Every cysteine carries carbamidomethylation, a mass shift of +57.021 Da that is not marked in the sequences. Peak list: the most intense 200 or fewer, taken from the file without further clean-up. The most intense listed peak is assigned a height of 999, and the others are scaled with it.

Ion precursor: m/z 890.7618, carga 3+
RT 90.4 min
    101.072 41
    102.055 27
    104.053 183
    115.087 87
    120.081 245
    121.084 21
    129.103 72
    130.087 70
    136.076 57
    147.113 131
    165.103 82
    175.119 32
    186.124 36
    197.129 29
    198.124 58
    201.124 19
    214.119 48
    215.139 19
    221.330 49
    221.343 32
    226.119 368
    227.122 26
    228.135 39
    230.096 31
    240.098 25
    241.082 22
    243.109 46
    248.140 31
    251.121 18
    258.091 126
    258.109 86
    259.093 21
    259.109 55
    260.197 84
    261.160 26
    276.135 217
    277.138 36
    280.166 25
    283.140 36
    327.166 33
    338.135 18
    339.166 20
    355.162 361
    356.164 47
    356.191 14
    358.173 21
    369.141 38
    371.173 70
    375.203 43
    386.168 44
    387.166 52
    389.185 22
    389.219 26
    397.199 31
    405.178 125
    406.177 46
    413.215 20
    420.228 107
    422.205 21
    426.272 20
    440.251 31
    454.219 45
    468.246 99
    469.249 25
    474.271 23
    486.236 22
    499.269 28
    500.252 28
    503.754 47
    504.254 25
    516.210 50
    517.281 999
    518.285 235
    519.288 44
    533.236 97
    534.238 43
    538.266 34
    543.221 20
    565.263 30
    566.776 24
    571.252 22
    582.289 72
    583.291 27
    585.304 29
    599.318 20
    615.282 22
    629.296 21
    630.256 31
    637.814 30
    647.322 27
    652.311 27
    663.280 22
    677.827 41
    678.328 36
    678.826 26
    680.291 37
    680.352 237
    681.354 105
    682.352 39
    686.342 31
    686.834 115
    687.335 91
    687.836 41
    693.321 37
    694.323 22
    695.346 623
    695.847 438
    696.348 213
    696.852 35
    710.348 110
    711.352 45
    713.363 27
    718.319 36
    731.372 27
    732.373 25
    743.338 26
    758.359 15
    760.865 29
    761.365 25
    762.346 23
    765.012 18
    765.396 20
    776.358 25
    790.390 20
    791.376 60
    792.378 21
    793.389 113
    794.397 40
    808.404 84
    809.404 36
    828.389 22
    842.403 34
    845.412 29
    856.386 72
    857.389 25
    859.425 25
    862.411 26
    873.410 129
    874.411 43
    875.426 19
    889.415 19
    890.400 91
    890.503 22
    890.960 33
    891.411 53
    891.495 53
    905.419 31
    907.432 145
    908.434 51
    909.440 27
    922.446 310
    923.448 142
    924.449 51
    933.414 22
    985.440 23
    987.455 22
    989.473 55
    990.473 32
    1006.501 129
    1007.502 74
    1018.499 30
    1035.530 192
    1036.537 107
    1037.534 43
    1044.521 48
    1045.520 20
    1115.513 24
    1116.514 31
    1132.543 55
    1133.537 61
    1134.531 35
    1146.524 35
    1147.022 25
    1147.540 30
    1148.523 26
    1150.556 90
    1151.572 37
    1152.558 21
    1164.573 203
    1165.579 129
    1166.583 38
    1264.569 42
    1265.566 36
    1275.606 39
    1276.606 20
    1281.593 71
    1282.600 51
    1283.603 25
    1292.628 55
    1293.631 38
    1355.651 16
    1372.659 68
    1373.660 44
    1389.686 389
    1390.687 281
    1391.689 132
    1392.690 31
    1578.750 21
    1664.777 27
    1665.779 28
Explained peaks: 147.113 y1, 260.197 y2, 420.228 y3, 517.281 y4, 808.404 y6, 922.446 y7, 1035.530 y8, 1164.573 y9, 1292.628 y10, 1389.686 y11, 695.346 y11 2+, 760.865 y12 2+, 1664.777 y14, 276.135 b2, 405.178 b3, 533.236 b4, 793.389 b6, 907.432 b7, 1006.501 b8, 1150.556 b10, 1281.593 b11, 129.103 y1-H2O, 130.087 y1-NH3, 499.269 y4-H2O, 500.252 y4-NH3, 791.376 y6-NH3, 905.419 y7-NH3, 1018.499 y8-NH3, 1275.606 y10-NH3, 637.814 y10-H2O 2+, 1372.659 y11-NH3, 686.342 y11-H2O 2+, 686.834 y11-NH3 2+, 259.109 b2-NH3, 387.166 b3-H2O, 516.210 b4-NH3, 663.280 b5-NH3, 776.358 b6-NH3, 989.473 b8-NH3, 1132.543 b10-H2O, 1264.569 b11-NH3, 248.140 a2, 765.396 a6, 186.124 NV-CO internal, 198.124 PQ-CO internal, 214.119 NV internal, 226.119 PQ internal, 228.135 LN internal, 230.096 PC-CO internal, 240.098 QE-H2O internal, 243.109 NQ internal, 258.091 PC internal, 258.109 QE internal, 261.160 FL internal, 355.162 PQE internal, 356.191 LNQ internal, 358.173 NVSG internal, 371.173 PCL internal, 375.203 FLN internal, 386.168 QEQ internal, 389.185 QYP internal, 389.219 QFL internal, 468.246 PQEL internal, 474.271 FLNV internal, 534.238 YPCL internal, 582.289 PQELN internal, 710.348 PQELNQ internal, 101.072 Imm-Q, 102.055 Imm-E, 104.053 Imm-M, 120.081 Imm-F, 136.076 Imm-Y, 121.084 Imm-F isotope, 227.122 PQ internal isotope, 259.093 PC internal isotope, 277.138 b2 isotope, 356.164 PQE internal isotope, 406.177 b3 isotope, 469.249 PQEL internal isotope, 518.285 y4 isotope, 519.288 y4 2nd isotope, 583.291 PQELN internal isotope, 687.335 y11-NH3 2+ isotope, 687.836 y11-NH3 2+ 2nd isotope, 695.847 y11 2+ isotope, 696.348 y11 2+ 2nd isotope, 696.852 y11 2+ 3rd isotope, 711.352 PQELNQ internal isotope, 761.365 y12 2+ isotope, 792.378 y6-NH3 isotope, 794.397 b6 isotope, 809.404 y6 isotope, 908.434 b7 isotope, 909.440 b7 2nd isotope, 923.448 y7 isotope, 924.449 y7 2nd isotope, 990.473 b8-NH3 isotope, 1007.502 b8 isotope, 1036.537 y8 isotope, 1037.534 y8 2nd isotope, 1133.537 b10-H2O isotope, 1134.531 b10-H2O 2nd isotope, 1165.579 y9 isotope, 1166.583 y9 2nd isotope, 1265.566 b11-NH3 isotope, 1276.606 y10-NH3 isotope, 1282.600 b11 isotope, 1283.603 b11 2nd isotope, 1293.631 y10 isotope, 1373.660 y11-NH3 isotope, 1390.687 y11 isotope, 1391.689 y11 2nd isotope, 1392.690 y11 3rd isotope, 1665.779 y14 isotope
Best candidate: FQEQFLNVSGMPQELNQYPCLK, probability 99%
Mods: only the fixed ones; Formula: C119H180N30O36S2; Monoisotopic mass: 2669.2618 Da; Error: +0.7 ppm; Share of listed intensity explained: 78%; Cleavages seen: 17 of 21; From protein: Ral GTPase-activating protein subunit beta (RALGAPB, Q86X10); Taxon: Homo sapiens; Measured neutral mass: 2669.264 Da; Stretches of unproven order: F1-Q2, F5-L6, S9-G10, Q17-Y18

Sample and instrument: Species of origin: Homo sapiens. Protein cleavage by trypsin. MS/MS fragmentation: HCD.